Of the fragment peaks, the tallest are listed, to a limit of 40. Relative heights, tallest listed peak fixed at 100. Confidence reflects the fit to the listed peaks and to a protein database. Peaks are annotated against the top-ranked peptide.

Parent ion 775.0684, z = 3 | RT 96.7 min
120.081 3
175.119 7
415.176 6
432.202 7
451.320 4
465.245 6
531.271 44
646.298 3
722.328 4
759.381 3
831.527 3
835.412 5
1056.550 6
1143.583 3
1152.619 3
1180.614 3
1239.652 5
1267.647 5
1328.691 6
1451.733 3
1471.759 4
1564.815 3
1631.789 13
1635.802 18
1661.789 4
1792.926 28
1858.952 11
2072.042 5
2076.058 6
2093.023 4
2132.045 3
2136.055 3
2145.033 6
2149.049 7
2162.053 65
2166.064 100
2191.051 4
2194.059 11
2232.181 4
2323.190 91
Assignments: no ion series assigned
Sequence: not identified
Observed mass: 2322.183 Da

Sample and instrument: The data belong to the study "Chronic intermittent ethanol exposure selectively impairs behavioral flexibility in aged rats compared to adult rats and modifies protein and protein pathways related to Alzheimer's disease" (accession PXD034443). Biological source: Rattus norvegicus. Recorded for this sample: material: hippocampus; time: aged (70 weeks old at start); tmt mix: ethanol gavage and water gavage rats; fraction: 16. The enzyme used for digestion was trypsin. Mass spectrometer used: Q Exactive HF.